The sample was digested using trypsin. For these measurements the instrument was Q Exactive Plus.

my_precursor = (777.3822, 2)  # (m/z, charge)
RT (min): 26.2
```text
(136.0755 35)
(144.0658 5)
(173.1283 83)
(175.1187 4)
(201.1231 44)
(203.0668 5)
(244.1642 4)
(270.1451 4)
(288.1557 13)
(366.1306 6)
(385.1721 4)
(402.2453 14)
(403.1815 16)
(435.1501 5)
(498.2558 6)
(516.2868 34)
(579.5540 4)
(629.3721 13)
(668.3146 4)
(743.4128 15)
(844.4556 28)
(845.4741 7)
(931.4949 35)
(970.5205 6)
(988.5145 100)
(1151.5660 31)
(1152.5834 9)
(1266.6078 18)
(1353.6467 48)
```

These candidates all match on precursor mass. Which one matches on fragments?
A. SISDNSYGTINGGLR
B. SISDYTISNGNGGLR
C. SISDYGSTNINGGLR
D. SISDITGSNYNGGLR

C.

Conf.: very high, 99%
Ions assigned: 136.0755 = imm(Y), 173.1283 = a2, 175.1187 = y1, 201.1231 = b2, 203.0668 = internal SD, 270.1451 = b3-H2O, 288.1557 = b3, 366.1306 = internal SDY, 385.1721 = b4-H2O, 402.2453 = y4, 403.1815 = b4, 516.2868 = y5, 629.3721 = y6, 668.3146 = y13-H2O 2+, 743.4128 = y7, 844.4556 = y8, 931.4949 = y9, 988.5145 = y10, 1266.6078 = y12, 1353.6467 = y13